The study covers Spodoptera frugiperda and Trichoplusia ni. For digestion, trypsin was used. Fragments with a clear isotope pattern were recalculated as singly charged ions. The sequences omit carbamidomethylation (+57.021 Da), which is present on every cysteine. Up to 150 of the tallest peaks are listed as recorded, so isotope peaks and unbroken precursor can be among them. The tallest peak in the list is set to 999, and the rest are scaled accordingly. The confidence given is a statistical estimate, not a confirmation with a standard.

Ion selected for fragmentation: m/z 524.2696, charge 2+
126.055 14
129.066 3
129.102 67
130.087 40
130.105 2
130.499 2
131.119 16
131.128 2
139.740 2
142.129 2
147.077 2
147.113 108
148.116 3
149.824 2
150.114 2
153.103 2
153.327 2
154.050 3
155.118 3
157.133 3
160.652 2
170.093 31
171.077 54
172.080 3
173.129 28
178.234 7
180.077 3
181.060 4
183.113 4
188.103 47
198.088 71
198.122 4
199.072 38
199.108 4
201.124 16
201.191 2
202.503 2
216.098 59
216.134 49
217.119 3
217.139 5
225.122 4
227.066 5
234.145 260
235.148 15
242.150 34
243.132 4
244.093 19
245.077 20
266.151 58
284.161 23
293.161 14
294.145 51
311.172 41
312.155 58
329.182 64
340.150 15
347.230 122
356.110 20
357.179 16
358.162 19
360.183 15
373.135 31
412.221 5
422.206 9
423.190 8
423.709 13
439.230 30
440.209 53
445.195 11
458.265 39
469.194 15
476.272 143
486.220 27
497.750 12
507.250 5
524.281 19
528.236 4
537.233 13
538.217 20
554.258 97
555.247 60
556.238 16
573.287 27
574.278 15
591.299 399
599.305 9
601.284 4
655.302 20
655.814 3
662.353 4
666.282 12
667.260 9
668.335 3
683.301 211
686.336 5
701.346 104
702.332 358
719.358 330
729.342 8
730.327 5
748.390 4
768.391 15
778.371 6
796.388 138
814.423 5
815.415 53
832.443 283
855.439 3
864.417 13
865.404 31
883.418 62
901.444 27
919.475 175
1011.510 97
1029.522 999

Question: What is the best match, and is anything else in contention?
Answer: QSLQDELSK
Posterior probability: 99%

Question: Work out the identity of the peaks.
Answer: 147.113 is y1+, 234.145 is y2+, 347.230 is y3+, 476.272 is y4+, 591.299 is y5+, 719.358 is y6+, 360.183 is y6++, 832.443 is y7+, 919.475 is y8+, 216.098 is b2+, 329.182 is b3+, 129.102 is y1-H2O+, 130.087 is y1-NH3+, 216.134 is y2-H2O+, 217.119 is y2-NH3+, 458.265 is y4-H2O+, 573.287 is y5-H2O+, 574.278 is y5-NH3+, 701.346 is y6-H2O+, 702.332 is y6-NH3+, 815.415 is y7-NH3+, 198.088 is b2-H2O+, 199.072 is b2-NH3+, 311.172 is b3-H2O+, 312.155 is b3-NH3+, 439.230 is b4-H2O+, 554.258 is b5-H2O+, 555.247 is b5-NH3+, 683.301 is b6-H2O+, 796.388 is b7-H2O+, 883.418 is b8-H2O+, 188.103 is a2+, 173.129 is internal SL-CO, 183.113 is internal SL-H2O, 201.124 is internal SL, 225.122 is internal EL-H2O, 227.066 is internal DE-H2O, 242.150 is internal LQ, 243.132 is internal EL, 244.093 is internal QD, 245.077 is internal DE, 340.150 is internal DEL-H2O, 357.179 is internal LQD, 358.162 is internal DEL, 373.135 is internal QDE, 445.195 is internal DELS, 486.220 is internal LQDE, 130.105 is y1-H2O+ M+1, 148.116 is y1+ M+1, 217.139 is y2-H2O+ M+1, 235.148 is y2+ M+1